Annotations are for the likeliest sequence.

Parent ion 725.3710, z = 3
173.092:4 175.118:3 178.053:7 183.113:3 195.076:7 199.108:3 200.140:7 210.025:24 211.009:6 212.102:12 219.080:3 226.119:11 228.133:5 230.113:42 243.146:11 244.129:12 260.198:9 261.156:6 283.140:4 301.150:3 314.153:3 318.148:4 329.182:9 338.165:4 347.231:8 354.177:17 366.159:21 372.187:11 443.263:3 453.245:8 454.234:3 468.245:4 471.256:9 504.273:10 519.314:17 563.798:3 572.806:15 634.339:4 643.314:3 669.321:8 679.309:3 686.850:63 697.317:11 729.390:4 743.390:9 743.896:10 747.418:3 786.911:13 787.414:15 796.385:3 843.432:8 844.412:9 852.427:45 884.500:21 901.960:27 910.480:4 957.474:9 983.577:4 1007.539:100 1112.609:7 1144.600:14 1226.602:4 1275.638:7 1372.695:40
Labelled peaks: 260.198: y2, 347.231: y3, 519.314: y5, 634.339: y6, 747.418: y7, 910.480: y8, 1007.539: y9, 504.273: y9^2, 1144.600: y10, 572.806: y10^2, 1275.638: y11, 1372.695: y12, 686.850: y12^2, 743.390: y13^2, 786.911: y14^2, 852.427: y15^2, 901.960: y16^2, 244.129: b3, 372.187: b4, 471.256: b5, 563.798: y10-18^2, 843.432: y15-18^2, 957.474: y17-17^2, 226.119: b3-18, 354.177: b4-18, 453.245: b5-18, 454.234: b5-17, 443.263: a5, 173.092: int AT, 200.140: int QV-28, 212.102: int TQ-18, 219.080: int MS, 228.133: int QV, 230.113: int TQ, 283.140: int ATQ-18, 301.150: int ATQ, 318.148: int VMS, 329.182: int TQV, 366.159: int PMH, 743.896: y13^2 13C, 787.414: y14^2 13C
ID: AATQVMSLPMHPYLDTASIK
ID confidence: near certain
Chemical formula: C96H156N24O29S2; Monoisotopic mass: 2173.0911 Da; Matched intensity: 80%; Cleavages seen: 15 of 19; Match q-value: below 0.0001; From protein: UDP-2-acetamido-2-deoxy-3-oxo-D-glucuronate aminotransferase (wbpE, Q9HZ76); Residues: 332-351; Protein's organism: Pseudomonas aeruginosa; Neutral mass: 2173.091 Da

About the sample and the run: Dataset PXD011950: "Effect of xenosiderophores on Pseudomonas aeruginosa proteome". The origin of the sample is Pseudomonas aeruginosa PAO1. Experimental condition: strain: PAO1; material: cell lysate; medium: iron-starvation medium. Digestion of the proteins employed trypsin. Instrument | Q Exactive.